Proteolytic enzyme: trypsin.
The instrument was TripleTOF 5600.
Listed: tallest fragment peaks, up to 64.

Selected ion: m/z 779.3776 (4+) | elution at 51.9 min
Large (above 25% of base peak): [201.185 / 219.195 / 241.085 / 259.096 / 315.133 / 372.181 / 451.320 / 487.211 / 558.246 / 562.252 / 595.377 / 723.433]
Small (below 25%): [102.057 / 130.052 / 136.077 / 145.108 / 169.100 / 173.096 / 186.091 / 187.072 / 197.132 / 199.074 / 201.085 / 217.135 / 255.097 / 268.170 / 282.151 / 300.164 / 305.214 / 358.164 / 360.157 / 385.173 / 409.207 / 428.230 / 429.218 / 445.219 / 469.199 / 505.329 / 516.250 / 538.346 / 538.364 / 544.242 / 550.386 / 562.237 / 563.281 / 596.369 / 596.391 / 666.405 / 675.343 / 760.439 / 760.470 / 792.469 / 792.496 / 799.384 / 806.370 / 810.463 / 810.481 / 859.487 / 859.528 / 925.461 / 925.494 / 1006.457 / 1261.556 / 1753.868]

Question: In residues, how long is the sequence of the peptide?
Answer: It contains 27 residues.

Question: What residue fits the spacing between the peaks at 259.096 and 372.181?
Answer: Taking the difference yields 113.085, in agreement with leucine or isoleucine (L/I), residue mass 113.084.

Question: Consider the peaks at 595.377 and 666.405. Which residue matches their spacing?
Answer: A residue mass of 71.037, that of alanine (A), matches the observed gap of 71.028.

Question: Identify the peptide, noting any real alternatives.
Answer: [Acetyl]-SELDAQIPTTFDPFAEANAEDSGAGSK[iTRAQ8plex]
Probability: 0.99

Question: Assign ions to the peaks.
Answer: y1 451.320; y2 538.346; y3 595.377; y4 666.405; y5 723.433; y6 810.463; y7 925.494; y9++ 563.281; b1 130.052; b2 259.096; b3 372.181; b4 487.211; b5 558.246; b7 799.384; b2-H2O 241.085; b4-H2O 469.199; internal DA 187.072; internal DAQ 315.133; internal ELD 358.164; internal FDP 360.157; internal PFAEA 516.250; internal PTTFD 562.252; intact tag 305.214

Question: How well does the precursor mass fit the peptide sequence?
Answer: Theory gives m/z 779.3728; the error is then +6.2 ppm.